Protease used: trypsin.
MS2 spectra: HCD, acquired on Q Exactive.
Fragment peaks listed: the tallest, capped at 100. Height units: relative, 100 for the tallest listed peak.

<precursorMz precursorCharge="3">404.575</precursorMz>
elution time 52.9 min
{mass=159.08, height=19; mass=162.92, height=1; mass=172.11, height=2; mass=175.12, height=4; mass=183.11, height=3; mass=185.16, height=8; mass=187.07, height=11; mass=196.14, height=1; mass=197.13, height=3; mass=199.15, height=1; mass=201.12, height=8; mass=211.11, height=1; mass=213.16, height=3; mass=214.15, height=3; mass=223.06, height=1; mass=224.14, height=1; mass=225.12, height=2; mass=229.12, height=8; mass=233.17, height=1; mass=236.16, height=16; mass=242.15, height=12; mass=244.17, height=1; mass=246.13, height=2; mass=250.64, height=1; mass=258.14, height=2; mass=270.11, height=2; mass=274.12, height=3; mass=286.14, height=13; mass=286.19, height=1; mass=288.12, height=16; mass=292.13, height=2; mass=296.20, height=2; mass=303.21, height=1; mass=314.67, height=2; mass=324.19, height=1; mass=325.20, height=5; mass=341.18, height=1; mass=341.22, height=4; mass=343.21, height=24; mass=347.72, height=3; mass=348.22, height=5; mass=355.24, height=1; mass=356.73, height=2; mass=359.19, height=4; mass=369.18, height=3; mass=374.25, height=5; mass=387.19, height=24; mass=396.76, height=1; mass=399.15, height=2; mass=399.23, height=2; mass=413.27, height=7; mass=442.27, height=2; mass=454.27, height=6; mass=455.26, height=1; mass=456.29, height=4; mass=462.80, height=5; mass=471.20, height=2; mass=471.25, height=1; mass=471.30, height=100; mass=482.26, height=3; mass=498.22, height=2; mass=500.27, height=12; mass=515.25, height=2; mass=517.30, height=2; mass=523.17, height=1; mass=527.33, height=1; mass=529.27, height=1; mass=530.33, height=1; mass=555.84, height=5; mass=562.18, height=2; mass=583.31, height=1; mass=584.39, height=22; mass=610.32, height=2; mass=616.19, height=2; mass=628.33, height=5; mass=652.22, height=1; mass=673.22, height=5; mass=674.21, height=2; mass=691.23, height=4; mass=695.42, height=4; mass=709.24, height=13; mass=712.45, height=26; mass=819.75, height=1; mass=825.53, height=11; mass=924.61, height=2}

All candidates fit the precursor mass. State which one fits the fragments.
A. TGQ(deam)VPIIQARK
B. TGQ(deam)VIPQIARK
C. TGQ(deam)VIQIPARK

Final answer: C, TGQ(deam)VIQIPARK. The matched b and y ions number 11 for A, 14 for B and 18 for C.

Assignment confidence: almost certain, 99%
Peak labels: {"y2": 303.21, "y3": 374.25, "y4": 471.30, "y4^2+": 236.16, "y5": 584.39, "y6": 712.45, "y6^2+": 356.73, "y7": 825.53, "y7^2+": 413.27, "y8": 924.61, "y8^2+": 462.80, "y9^2+": 527.33, "y10^2+": 555.84, "b2": 159.08, "b3": 288.12, "b4": 387.19, "b5": 500.27, "b6": 628.33, "y2-NH3": 286.19, "y4-NH3": 454.27, "y6-NH3": 695.42, "y6-NH3^2+": 348.22, "b3-H2O": 270.11, "b4-H2O": 369.18, "b5-H2O": 482.26, "b6-H2O": 610.32, "a4": 359.19, "internal VI-CO": 185.16, "internal GQ(deam)": 187.07, "internal Q(deam)V-CO": 201.12, "internal VI": 213.16, "internal IQ-CO": 214.15, "internal Q(deam)V": 229.12, "internal IQ": 242.15, "internal GQ(deam)V": 286.14, "internal PAR": 325.20, "internal VIQ": 341.22, "internal IQI": 355.24, "internal GQ(deam)VI": 399.23}